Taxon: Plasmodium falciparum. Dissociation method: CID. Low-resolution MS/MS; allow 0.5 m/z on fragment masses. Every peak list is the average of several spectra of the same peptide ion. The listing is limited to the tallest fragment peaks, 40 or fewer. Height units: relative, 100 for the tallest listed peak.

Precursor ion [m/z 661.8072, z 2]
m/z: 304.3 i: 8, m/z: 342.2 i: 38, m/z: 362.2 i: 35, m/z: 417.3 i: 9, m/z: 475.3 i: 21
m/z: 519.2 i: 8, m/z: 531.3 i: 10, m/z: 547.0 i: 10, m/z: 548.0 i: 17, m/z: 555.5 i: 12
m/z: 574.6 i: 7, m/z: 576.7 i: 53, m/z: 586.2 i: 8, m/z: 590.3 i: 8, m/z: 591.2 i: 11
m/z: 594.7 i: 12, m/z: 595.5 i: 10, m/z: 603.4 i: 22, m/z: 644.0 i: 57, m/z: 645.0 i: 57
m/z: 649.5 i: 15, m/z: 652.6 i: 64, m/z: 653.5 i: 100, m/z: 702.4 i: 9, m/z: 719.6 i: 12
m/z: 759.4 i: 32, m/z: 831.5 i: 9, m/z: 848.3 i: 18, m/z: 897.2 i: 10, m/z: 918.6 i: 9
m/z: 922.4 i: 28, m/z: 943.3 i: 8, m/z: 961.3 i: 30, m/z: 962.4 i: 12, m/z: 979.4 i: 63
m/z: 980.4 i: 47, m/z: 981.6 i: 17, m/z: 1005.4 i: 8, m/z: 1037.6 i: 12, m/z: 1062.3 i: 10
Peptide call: DSDSSEQVLTNK
Assignment confidence: 0.99
Other candidates: none close
PTMs: none; Formula: C52H87N15O25; Calculated monoisotopic mass: 1321.5998 Da; Bonds covered: 8 of 11
Matched peaks:
y3: 362.2
y4: 475.3
y5: 574.6
precursor-H2O^2: 652.6
y6: 702.4
y7: 831.5
b8: 848.3
y8: 918.6
b9-H2O: 943.3
b9: 961.3
b9 iso1: 962.4
y9: 1005.4
b10: 1062.3